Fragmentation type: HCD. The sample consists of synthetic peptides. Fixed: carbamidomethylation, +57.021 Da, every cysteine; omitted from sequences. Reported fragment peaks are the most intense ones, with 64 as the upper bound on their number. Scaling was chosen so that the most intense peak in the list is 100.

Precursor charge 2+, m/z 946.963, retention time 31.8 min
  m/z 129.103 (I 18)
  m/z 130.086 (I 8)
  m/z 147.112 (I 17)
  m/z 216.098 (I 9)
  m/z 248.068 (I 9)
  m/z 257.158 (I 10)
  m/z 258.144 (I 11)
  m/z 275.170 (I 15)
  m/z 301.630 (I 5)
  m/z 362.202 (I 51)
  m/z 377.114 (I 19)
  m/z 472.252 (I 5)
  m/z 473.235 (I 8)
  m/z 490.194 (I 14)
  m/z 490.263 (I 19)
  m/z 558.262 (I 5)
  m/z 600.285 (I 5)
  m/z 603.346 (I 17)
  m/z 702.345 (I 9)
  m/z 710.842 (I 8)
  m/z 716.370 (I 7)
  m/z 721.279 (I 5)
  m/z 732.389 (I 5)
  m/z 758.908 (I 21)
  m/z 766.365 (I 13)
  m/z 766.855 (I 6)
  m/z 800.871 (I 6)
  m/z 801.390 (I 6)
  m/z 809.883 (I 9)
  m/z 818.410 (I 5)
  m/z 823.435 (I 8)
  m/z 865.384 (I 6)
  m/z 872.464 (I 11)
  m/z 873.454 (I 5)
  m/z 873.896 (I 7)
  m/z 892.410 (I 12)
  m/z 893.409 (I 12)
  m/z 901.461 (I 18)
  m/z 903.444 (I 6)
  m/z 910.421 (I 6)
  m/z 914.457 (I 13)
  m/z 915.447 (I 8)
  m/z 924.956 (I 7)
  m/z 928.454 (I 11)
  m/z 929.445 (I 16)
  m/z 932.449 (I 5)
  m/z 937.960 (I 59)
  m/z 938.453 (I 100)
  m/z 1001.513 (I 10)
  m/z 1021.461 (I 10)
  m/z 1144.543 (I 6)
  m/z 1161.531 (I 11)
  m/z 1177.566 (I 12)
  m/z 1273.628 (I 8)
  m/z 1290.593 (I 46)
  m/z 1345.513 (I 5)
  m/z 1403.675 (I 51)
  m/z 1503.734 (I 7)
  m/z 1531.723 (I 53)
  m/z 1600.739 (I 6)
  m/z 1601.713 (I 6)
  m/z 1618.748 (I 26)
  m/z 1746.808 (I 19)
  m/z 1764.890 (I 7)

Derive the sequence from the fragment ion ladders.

Since the precursor at m/z 946.963 has charge 2+, its neutral mass is 1891.911 Da.

The y-ion series, read from the C-terminus, with a start of 19.018 (water plus a proton):
y1 147.112: +128.094 = K
y2 275.170: +128.058 = Q
y3 362.202: +87.032 = S
y4 490.263: +128.061 = Q
y5 603.346: +113.083 = L/I
y6 732.389: +129.043 = E
y7 892.410: +160.021 = C(+57.02)
y8 1021.461: +129.051 = E
y9 1177.566: +156.105 = R
Delta (MH+ - last y): 715.35 = a stretch that the mass alone does not identify

With a proton (1.007) as the starting point, the b ladder from the N-terminus reads:
b2 248.068: +247.061 = a gap (could be C(+57.02) + S, in either order)
b3 377.114: +129.046 = E
b4 490.194: +113.080 = L/I
b6 716.370: +226.176 = a gap consistent with L/I + L/I
b7 872.464: +156.094 = R
b8 1001.513: +129.049 = E
b9 1161.531: +160.018 = C(+57.02)
b10 1290.593: +129.062 = E
b11 1403.675: +113.082 = L/I
b12 1531.723: +128.048 = Q
b13 1618.748: +87.025 = S
b14 1746.808: +128.060 = Q
Remainder from the last b ion to MH+ minus water: 128.10 = K

Reading, N- to C-terminus: (247.061 Da)EL(226.176 Da)RECELQSQK (unresolved stretches are given as masses). I and L are not distinguished.

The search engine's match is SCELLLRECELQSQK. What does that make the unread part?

The gap of 247.061 is SC[Carbamidomethyl], calculated 247.063.
The gap of 226.176 is LL, calculated 226.168.
Whole peptide: calculated 1891.913 Da, measured 1891.911.

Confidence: 99%
What each peak is: 129.103 y_1-H2O, 130.086 y_1-NH3, 147.112 y_1, 216.098 internal-QS, 248.068 b_2, 257.158 y_2-H2O, 258.144 y_2-NH3, 275.170 y_2, 362.202 y_3, 377.114 b_3, 472.252 y_4-H2O, 473.235 y_4-NH3, 490.194 b_4, 490.263 y_4, 603.346 y_5, 702.345 b_11^2+, 716.370 b_6, 732.389 y_6, 758.908 y_12^2+, 766.365 b_12^2+, 800.871 b_13-H2O^2+, 809.883 b_13^2+, 823.435 y_13^2+, 865.384 b_14-NH3^2+, 872.464 b_7, 873.896 b_14^2+, 892.410 y_7, 893.409 y_7 isotope, 903.444 y_14^2+, 937.960 parent-H2O^2+, 938.453 parent-NH3^2+, 1001.513 b_8, 1021.461 y_8, 1161.531 b_9, 1177.566 y_9, 1273.628 y_10-NH3, 1290.593 b_10, 1403.675 b_11, 1503.734 a_12, 1531.723 b_12, 1600.739 b_13-H2O, 1601.713 b_13-NH3, 1618.748 b_13, 1746.808 b_14